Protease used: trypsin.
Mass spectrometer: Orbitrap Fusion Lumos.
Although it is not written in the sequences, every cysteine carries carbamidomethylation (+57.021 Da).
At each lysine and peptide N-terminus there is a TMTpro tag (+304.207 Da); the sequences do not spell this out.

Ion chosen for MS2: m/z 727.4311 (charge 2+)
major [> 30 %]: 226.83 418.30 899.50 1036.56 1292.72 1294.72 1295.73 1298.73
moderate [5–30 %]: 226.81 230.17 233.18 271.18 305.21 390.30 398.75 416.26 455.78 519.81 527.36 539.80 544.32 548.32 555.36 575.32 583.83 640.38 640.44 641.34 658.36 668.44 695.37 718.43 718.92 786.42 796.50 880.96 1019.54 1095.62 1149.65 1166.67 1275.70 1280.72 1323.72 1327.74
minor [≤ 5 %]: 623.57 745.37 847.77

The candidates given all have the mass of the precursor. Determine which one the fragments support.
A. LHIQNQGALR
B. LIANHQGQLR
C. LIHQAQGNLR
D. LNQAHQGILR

Choose A, LHIQNQGALR. Matched fragment ions of the b and y series: 17 for A, 7 for B, 9 for C and 5 for D.

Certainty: very high
Fragment ions:
271.18,y2-NH3
305.21,intact tag
390.30,a1
416.26,y4
418.30,b1
455.78,b5²⁺
519.81,b6²⁺
527.36,a2
539.80,b7-NH3²⁺
544.32,y5
548.32,b7²⁺
555.36,b2
575.32,b8-NH3²⁺
583.83,b8²⁺
640.38,b9²⁺
640.44,a3
641.34,y6-NH3
658.36,y6
668.44,b3
718.43,precursor-H2O²⁺
718.92,precursor-NH3²⁺
786.42,y7
796.50,b4
899.50,y8
1019.54,y9-NH3
1036.56,y9
1095.62,b7
1149.65,b8-NH3
1166.67,b8